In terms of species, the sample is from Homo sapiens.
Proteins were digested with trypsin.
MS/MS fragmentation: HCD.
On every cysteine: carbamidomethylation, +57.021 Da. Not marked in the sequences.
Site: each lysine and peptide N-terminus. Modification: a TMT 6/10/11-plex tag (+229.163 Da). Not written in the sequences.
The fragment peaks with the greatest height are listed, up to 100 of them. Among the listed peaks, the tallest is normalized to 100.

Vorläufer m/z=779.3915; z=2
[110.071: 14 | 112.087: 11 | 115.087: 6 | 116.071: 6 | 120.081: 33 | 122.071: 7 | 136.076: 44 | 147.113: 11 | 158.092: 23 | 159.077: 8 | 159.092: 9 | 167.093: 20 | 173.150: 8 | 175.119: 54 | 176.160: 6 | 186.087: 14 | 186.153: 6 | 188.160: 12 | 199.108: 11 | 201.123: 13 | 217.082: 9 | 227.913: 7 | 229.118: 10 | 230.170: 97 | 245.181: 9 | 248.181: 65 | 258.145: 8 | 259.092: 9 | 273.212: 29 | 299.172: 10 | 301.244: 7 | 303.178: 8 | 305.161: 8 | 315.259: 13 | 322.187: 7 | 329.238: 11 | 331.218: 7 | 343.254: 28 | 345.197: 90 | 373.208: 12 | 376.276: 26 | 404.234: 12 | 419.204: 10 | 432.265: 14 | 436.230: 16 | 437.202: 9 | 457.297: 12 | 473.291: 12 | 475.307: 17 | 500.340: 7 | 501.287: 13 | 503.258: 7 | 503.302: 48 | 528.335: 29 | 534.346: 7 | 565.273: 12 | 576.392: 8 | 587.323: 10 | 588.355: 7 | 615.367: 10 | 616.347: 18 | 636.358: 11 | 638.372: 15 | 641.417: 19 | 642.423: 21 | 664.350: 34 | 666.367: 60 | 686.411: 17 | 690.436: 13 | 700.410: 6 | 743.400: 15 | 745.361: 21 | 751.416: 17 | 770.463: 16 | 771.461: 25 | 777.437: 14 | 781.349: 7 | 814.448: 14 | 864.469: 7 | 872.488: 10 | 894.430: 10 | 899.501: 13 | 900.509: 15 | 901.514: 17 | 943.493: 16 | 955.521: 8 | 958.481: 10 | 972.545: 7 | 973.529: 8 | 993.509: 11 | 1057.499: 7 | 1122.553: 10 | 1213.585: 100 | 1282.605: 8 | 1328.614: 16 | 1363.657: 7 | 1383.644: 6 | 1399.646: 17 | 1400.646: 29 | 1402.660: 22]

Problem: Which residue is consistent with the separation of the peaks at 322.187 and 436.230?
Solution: That is a gap of 114.043, so it matches asparagine (N) (residue mass 114.043).

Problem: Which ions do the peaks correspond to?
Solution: 112.087 imm(R-NH3), 120.081 imm(F), 136.076 imm(Y), 158.092 y(1)-NH3, 175.119 y(1), 230.170 intact tag, 305.161 y(2)-NH3, 322.187 y(2), 345.197 b(1), 419.204 y(3)-NH3, 436.230 y(3), 473.291 a(3), 501.287 b(3), 565.273 y(4), 636.358 a(4), 664.350 b(4), 777.437 b(5), 781.349 y(6), 864.469 b(6), 894.430 y(7), 993.509 b(7), 1057.499 y(8), 1122.553 b(8), 1213.585 y(10)

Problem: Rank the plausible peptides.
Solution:
1. N[+0.9840]GVYISEENFR (secure, 99%)

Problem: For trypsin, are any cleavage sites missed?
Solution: It has none.